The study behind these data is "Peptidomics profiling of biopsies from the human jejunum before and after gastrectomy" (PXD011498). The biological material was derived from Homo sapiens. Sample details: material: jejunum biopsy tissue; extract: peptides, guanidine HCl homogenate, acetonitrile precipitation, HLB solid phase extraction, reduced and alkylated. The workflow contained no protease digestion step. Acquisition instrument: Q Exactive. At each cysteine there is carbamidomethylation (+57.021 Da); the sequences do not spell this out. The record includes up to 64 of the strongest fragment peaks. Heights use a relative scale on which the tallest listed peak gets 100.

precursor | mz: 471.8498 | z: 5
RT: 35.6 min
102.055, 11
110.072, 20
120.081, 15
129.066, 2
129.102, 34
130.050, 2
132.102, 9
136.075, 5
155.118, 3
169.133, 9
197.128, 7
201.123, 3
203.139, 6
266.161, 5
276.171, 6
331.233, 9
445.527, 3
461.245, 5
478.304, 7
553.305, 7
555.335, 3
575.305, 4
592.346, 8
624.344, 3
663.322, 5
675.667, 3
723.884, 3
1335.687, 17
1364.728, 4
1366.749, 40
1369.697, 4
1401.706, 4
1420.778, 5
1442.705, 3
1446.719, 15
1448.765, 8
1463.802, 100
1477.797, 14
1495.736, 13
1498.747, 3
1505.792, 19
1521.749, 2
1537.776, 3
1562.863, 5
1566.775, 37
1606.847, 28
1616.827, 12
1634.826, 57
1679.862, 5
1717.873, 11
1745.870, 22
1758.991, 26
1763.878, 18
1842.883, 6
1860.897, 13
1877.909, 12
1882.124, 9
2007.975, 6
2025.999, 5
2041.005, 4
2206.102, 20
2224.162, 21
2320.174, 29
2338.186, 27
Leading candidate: HKSEVAHRFKDLGEENFKAL [0.98]
Mods: none
Chemical formula: C105H163N31O31
Theoretical neutral mass: 2354.2131 Da
Precursor error: -0.2 ppm
Protein match: Albumin (ALB, P02768)
Protein positions: 27-46
Species: Homo sapiens
Precursor neutral mass: 2354.213 Da
Assignments:
- 132.102: y1+
- 203.139: y2+
- 331.233: y3+
- 478.304: y4+
- 592.346: y5+
- 266.161: b2+
- 1335.687: b11+
- 1448.765: b12+
- 1505.792: b13+
- 1634.826: b14+
- 1763.878: b15+
- 1877.909: b16+
- 675.667: b17+++
- 1616.827: b14-H2O+
- 1745.870: b15-H2O+
- 1860.897: b16-NH3+
- 2007.975: b17-NH3+
- 2206.102: b19-H2O+
- 1420.778: a12+
- 1477.797: a13+
- 1606.847: a14+
- 102.055: imm. E
- 110.072: imm. H
- 120.081: imm. F